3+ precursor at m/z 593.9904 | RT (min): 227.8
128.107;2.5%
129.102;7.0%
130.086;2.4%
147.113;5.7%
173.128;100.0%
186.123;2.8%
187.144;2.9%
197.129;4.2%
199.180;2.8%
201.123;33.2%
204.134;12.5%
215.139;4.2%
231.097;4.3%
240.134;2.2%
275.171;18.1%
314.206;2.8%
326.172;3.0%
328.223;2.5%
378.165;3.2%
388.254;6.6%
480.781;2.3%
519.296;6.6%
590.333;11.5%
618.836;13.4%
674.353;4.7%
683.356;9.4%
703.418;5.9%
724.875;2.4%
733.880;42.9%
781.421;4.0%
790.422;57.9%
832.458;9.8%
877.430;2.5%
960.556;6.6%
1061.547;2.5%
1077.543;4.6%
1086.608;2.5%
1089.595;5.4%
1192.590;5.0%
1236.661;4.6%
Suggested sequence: SLITEFEKELAMIAGK
Conf.: 0.99
Molecular formula: C80H134N18O25S
Bonds covered: 14 of 15
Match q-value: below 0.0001
Measured neutral mass: 1778.949 Da
Order not fixed by the main ion series: S1-L2
What each peak is:
| m/z | ion |
|---|---|
| 147.113 | y1 |
| 204.134 | y2 |
| 275.171 | y3 |
| 388.254 | y4 |
| 519.296 | y5 |
| 590.333 | y6 |
| 703.418 | y7 |
| 832.458 | y8 |
| 960.556 | y9 |
| 480.781 | y9++ |
| 1089.595 | y10 |
| 1236.661 | y11 |
| 618.836 | y11++ |
| 683.356 | y12++ |
| 733.880 | y13++ |
| 790.422 | y14++ |
| 201.123 | b2 |
| 314.206 | b3 |
| 1077.543 | b9 |
| 129.102 | y1-H2O |
| 130.086 | y1-NH3 |
| 186.123 | y2-H2O |
| 674.353 | y12-H2O++ |
| 724.875 | y13-H2O++ |
| 781.421 | y14-H2O++ |
| 173.128 | a2 |
| 187.144 | int(IT-CO) |
| 197.129 | int(IT-H2O) |
| 215.139 | int(IT) |
| 231.097 | int(TE) |
| 328.223 | int(LIT) |
| 378.165 | int(TEF) |

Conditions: The protease used was trypsin. Run on Q Exactive, fragmented with HCD.